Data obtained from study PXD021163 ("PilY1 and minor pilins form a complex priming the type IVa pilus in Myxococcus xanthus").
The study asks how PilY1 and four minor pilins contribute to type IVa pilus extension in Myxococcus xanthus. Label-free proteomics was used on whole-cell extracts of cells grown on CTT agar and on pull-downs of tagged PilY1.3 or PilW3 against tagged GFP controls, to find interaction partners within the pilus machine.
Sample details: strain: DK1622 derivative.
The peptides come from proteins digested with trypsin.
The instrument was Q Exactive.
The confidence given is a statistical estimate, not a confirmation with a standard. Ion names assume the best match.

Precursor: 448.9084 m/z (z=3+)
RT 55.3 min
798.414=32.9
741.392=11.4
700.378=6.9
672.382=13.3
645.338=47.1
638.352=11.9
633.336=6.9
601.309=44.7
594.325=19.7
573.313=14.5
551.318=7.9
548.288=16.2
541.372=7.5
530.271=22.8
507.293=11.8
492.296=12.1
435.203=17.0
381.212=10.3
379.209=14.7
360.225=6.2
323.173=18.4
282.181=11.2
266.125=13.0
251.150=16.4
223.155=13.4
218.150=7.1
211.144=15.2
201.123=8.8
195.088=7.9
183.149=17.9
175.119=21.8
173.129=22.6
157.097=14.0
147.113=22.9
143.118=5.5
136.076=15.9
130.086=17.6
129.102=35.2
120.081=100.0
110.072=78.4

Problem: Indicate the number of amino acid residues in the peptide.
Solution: Its length is 11 residues.

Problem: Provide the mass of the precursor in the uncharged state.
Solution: It comes to 1343.703 Da, via (m/z − 1.00728) × 3.

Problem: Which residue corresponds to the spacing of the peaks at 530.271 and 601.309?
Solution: Gap of 71.038 observed, consistent with residue mass 71.037 for alanine (A).

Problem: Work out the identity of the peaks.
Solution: 175.119 y1+ +R, 435.203 y3+ +ME, 548.288 y4+ +L, 645.338 y5+ +P, 323.173 y5++, 530.271 b4+, 601.309 b5+ +A, 700.378 b6+ +V, 798.414 y7-NH3+, 573.313 a5+, 672.382 a6+, 183.149 int(PL-CO), 211.144 int(PL), 120.081 imm. F

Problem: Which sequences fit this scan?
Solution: RFPEAVPLMER
Chance of being right: 0.99
Other contenders: none

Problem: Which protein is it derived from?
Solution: Tetratricopeptide repeat protein (MXAN_4561, Q1D3P4), residues 137 to 147.

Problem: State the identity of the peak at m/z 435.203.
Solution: m/z 435.203 is y3+: the last 3 residues (MER), charge 1+.

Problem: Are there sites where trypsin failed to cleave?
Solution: 1: after R1.

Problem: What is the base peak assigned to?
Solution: The signal at m/z 120.081 is annotated imm. F: the immonium ion of phenylalanine.